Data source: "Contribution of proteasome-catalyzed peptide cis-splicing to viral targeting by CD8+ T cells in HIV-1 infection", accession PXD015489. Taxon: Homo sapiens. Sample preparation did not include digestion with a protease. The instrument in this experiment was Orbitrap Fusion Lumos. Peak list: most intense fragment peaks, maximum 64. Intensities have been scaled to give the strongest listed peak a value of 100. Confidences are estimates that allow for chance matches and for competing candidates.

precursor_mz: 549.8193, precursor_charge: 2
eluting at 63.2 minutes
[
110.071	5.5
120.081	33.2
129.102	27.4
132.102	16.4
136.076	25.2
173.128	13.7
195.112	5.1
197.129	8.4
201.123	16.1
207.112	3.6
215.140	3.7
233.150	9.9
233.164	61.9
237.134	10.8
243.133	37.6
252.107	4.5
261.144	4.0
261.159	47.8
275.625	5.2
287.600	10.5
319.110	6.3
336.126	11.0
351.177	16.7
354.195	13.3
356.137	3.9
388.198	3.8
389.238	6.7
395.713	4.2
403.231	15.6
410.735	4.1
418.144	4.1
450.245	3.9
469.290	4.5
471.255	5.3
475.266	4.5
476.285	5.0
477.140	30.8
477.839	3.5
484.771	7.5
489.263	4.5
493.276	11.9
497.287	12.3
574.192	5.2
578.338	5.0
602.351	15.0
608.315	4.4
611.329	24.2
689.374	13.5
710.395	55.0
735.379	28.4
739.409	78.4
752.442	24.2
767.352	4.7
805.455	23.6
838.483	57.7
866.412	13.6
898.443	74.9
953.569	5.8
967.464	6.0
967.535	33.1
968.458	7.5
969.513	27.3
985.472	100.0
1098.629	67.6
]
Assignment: FLVHNVKEL, confident
Chemical formula: C52H83N13O13; Share of listed intensity explained: 46%; Bonds covered: 8 of 8; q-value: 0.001; Protein: Large ribosomal subunit protein eL32 (RPL32, P62910); Residues: 77-85; Organism: Homo sapiens; Precursor neutral mass: 1097.624 Da; Stretches of unproven order: none
Interpreted peaks: 110.071 is immonium H, 120.081 is immonium F, 132.102 is y(1), 233.164 is a(2), 237.134 is int. VH, 243.133 is y(2)-H2O, 252.107 is int. HN, 261.144 is y(2), 261.159 is b(2), 351.177 is int. VHN, 389.238 is y(3), 410.735 is y(7)-H2O^2+, 450.245 is int. VHNV, 469.290 is a(4), 471.255 is int. NVKE, 475.266 is b(8)-H2O^2+, 476.285 is y(8)^2+, 497.287 is b(4), 602.351 is y(5), 611.329 is b(5), 710.395 is b(6), 739.409 is y(6), 967.535 is b(8), 1098.629 is p